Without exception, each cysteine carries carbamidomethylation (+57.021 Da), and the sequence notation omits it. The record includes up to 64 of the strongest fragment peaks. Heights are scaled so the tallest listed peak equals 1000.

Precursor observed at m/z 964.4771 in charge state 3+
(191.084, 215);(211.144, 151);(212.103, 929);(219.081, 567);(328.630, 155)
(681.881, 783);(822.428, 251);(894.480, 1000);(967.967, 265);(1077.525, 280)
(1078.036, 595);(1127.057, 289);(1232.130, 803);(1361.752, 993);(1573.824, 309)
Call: M[Oxidation]APNPIVFACSNPDPEIKPELAHATR (0.60)
Measured neutral mass: 2890.409 Da
What each peak is:
| m/z | ion |
|---|---|
| 894.480 | y8 |
| 1361.752 | y12 |
| 1573.824 | y14 |
| 967.967 | y17 2+ |
| 219.081 | b2 |
| 191.084 | a2 |
| 211.144 | int PI |
| 212.103 | int PN |

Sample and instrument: Sample source (organism): Pseudomonas aeruginosa PAO1. Sample details: material: cells; medium: M9 minimal medium; time: 16 h (mid-log phase). The proteins underwent trypsin digestion. Spectra from Q Exactive.